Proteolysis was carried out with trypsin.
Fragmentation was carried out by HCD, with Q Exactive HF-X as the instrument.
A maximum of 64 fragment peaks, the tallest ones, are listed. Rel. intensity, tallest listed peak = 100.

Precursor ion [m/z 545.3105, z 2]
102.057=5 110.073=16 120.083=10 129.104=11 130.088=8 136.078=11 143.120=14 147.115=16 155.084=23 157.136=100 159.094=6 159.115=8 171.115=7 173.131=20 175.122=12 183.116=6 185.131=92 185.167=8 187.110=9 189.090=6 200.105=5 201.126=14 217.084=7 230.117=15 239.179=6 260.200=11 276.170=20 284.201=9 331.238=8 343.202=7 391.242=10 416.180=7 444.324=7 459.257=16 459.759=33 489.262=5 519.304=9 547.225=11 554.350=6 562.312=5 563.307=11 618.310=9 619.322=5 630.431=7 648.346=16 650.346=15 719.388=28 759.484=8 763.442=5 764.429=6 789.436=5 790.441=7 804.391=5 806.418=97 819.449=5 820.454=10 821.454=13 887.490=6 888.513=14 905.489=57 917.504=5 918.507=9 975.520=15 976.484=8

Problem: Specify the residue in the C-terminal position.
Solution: The residue is lysine (K).

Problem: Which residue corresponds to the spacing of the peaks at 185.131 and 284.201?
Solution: The distance between the peaks is 99.070, which fits the residue mass of valine (V), 99.068.

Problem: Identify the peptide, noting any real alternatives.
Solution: ALVSAEQMLK, confident

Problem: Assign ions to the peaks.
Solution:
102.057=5[E immonium] 110.073=16[?] 120.083=10[?] 129.104=11[y(1)-H2O] 130.088=8[y(1)-NH3] 136.078=11[?] 143.120=14[?] 147.115=16[y(1)] 155.084=23[?] 157.136=100[a(2)] 159.094=6[?] 159.115=8[internal-VS-CO] 171.115=7[?] 173.131=20[?] 175.122=12[?] 183.116=6[?] 185.131=92[b(2)] 185.167=8[?] 187.110=9[internal-VS] 189.090=6[?] 200.105=5[?] 201.126=14[?] 217.084=7[?] 230.117=15[?] 239.179=6[?] 260.200=11[y(2)] 276.170=20[?] 284.201=9[b(3)] 331.238=8[?] 343.202=7[?] 391.242=10[y(3)] 416.180=7[internal-SAEQ] 444.324=7[?] 459.257=16[?] 459.759=33[?] 489.262=5[?] 519.304=9[y(4)] 547.225=11[?] 554.350=6[?] 562.312=5[?] 563.307=11[?] 618.310=9[?] 619.322=5[?] 630.431=7[?] 648.346=16[y(5)] 650.346=15[?] 719.388=28[y(6)] 759.484=8[?] 763.442=5[?] 764.429=6[?] 789.436=5[?] 790.441=7[?] 804.391=5[?] 806.418=97[y(7)] 819.449=5[?] 820.454=10[?] 821.454=13[?] 887.490=6[?] 888.513=14[?] 905.489=57[y(8)] 917.504=5[?] 918.507=9[?] 975.520=15[?] 976.484=8[?]

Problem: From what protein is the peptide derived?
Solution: Fructose-1,6-bisphosphate aldolase, class II (fba, A0A1D2LKQ5, Brochothrix thermosphacta), residues 2 to 11 (other genes whose proteins hold it: 1).

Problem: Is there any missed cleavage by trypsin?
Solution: None were missed.

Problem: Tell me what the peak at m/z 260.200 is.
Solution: m/z 260.200 is labelled y(2), which refers to the last 2 residues (LK), charge 1+.